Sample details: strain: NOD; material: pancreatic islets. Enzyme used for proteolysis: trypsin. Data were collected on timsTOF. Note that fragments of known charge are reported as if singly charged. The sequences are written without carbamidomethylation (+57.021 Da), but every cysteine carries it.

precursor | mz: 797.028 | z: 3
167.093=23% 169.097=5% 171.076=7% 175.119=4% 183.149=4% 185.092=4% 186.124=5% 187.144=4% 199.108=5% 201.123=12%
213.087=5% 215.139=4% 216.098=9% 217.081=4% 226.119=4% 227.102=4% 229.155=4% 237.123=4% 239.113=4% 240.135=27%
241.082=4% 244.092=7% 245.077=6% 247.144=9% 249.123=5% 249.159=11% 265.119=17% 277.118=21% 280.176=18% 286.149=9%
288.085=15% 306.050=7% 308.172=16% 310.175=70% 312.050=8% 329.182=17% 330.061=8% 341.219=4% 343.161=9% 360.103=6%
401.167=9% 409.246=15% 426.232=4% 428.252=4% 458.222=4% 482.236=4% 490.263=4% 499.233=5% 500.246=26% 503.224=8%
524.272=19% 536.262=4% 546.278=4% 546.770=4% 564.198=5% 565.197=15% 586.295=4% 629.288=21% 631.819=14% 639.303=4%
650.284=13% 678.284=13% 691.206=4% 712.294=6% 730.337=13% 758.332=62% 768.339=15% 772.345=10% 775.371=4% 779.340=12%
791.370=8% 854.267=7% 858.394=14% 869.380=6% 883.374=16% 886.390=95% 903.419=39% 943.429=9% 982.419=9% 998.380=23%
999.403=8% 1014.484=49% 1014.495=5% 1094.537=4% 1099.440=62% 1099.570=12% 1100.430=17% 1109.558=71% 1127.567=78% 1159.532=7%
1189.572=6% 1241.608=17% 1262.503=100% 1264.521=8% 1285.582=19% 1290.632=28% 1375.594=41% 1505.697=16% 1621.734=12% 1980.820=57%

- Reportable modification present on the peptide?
  None to report.

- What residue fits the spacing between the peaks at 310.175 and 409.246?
  Here the gap is 99.071, a match for valine (V) with its residue mass of 99.068.

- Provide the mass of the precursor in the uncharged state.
  2388.062 Da, where the mass equals 3 times (m/z − 1.00728).

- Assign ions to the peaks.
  [(310.18, "y2 +YK"), (409.25, "y3 +V"), (524.27, "y4 +D"), (639.30, "y5 +D"), (768.34, "y6 +E"), (883.37, "y7 +D"), (1099.44, "y9 +TD"), (1262.50, "y10 +Y"), (1375.59, "y11 +L"), (286.15, "b2 +ER"), (500.25, "b4 +VD"), (629.29, "b5 +E"), (758.33, "b6 +E"), (886.39, "b7 +Q"), (1014.48, "b8 +K"), (1127.57, "b9 +L"), (1290.63, "b10 +Y"), (1621.73, "b13 +TDD"), (1980.82, "b16 +EDD"), (482.24, "b4-18"), (499.23, "b8-17^2+"), (1109.56, "b9-18"), (730.34, "a6"), (858.39, "a7"), (1099.57, "a9"), (217.08, "int(TD)"), (237.12, "int(YT-28)"), (245.08, "int(DE)"), (265.12, "int(YT)"), (360.10, "int(DDE)")]

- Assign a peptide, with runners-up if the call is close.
  ERVDEEQKLYTDDEDDVYK
Confidence in the match: 99%

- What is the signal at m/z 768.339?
  What appears at m/z 768.339 is y6, namely the last 6 residues (EDDVYK), charge 1+.

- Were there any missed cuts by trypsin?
  2; cleavage was missed after R2 and K8.

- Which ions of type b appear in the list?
  b2, b4, b5, b6, b7, b8, b9, b10, b13 and b16.